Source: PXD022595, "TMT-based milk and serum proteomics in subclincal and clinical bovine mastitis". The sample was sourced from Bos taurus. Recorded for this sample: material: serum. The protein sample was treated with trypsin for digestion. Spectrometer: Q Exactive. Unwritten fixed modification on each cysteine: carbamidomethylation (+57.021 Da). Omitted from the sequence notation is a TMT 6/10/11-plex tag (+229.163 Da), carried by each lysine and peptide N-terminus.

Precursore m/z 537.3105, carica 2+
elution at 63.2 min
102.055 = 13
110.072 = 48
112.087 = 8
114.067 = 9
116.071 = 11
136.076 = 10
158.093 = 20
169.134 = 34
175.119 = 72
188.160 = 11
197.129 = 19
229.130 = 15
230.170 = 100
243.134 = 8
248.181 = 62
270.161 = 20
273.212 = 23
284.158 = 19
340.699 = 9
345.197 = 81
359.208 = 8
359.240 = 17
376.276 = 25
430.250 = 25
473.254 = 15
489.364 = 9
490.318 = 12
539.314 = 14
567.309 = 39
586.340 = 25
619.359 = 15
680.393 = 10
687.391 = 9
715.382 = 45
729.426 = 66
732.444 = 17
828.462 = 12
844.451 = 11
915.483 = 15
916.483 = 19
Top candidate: DGALELAR
Estimated probability: 99%
Other candidates: n/a
Modified residues: only the fixed ones
Monoisotopic mass: 1072.6080 Da
Precursor error: -1.4 ppm
Explained intensity: 50%
Cleavages seen: 6 of 7
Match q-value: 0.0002
Precursor neutral mass: 1072.606 Da
Order taken from the database: G2-A3
Ion assignments:
  102.055 imm. E
  112.087 imm. R-NH3
  158.093 y1-NH3
  175.119 y1
  229.130 y2-NH3
  230.170 whole tag
  345.197 b1
  359.240 y3
  473.254 b3
  586.340 b4
  687.391 a5
  715.382 b5
  729.426 y7
  828.462 b6
Probable co-eluting peptide: EAHLPVIENK, 3+, precursor 536.66. Ions: y1 376.276, b2 430.250, y2 490.318, b3 567.309, y3 619.359, b4 680.393, y4 732.444